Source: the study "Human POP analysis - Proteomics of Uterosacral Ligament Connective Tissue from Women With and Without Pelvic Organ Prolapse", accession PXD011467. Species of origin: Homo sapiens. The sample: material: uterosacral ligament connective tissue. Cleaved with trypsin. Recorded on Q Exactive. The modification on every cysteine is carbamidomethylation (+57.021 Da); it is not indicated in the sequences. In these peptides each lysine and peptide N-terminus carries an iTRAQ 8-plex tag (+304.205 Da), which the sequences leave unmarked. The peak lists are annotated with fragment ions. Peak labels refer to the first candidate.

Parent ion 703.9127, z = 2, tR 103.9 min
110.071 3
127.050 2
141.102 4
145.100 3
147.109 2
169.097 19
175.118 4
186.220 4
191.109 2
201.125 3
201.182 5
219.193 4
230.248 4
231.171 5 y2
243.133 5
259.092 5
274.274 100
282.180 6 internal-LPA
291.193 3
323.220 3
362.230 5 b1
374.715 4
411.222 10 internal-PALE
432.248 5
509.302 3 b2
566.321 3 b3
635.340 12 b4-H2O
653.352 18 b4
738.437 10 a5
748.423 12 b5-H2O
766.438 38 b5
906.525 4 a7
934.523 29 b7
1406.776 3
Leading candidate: GFGSLPALEVL
Probability: 0.99
Calculated mass: 1405.8124 Da
Cleavages seen: 7 of 10
Protein match: Ras suppressor protein 1 (RSU1, Q15404)
Residues: 104-114
Residues whose order the peaks leave open: P6-A7, L8-E9, V10-L11